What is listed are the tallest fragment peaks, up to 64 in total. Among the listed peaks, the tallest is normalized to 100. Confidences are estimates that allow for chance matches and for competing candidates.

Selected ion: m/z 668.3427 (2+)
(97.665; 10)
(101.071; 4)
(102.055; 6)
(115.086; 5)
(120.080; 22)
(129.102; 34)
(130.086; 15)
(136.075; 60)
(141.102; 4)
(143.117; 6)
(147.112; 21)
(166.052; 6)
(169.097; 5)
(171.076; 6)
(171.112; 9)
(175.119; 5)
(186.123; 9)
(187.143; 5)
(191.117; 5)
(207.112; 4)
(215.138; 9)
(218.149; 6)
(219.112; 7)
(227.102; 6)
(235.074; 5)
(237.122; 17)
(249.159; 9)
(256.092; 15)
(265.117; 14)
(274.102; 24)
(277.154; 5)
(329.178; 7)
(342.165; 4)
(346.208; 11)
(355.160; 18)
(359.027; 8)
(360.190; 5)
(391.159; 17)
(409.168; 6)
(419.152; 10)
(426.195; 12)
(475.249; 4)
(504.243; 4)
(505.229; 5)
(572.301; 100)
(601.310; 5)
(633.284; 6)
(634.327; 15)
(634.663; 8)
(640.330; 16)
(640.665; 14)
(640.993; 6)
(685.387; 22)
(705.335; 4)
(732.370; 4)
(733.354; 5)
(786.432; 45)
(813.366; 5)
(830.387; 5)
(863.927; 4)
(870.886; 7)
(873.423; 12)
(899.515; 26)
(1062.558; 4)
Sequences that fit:
* GDTYLTLPEQAK	0.99
PTMs: none; Elemental formula: C59H94N14O21; Intensity explained: 65%; Bond coverage: 9 of 11
Identified fragments: y5 = 572.301, immonium Y = 136.075, y7 = 786.432, y1-H2O = 129.102, y8 = 899.515, b3 = 274.102, y6 = 685.387, y1 = 147.112, PEQ internal = 355.160, TY-CO internal = 237.122, y1-NH3 = 130.086, b3-H2O = 256.092, TY internal = 265.117, PEQA internal = 426.195, y3 = 346.208, b4-H2O = 419.152, YL-CO internal = 249.159, LT internal = 215.138, y3-NH3 = 329.178, y2 = 218.149, PE internal = 227.102, immonium E = 102.055, b6-H2O = 633.284, LT-CO internal = 187.143, YL internal = 277.154, immonium Q = 101.071, y4 = 475.249

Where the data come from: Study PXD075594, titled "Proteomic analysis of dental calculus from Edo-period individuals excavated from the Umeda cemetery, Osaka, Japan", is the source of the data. Recorded for this sample: organism: Homo sapiens; material: dental calculus (archaeological). Enzyme: trypsin. The peptide ions were fragmented by HCD; the mass spectrometer was Q Exactive Plus.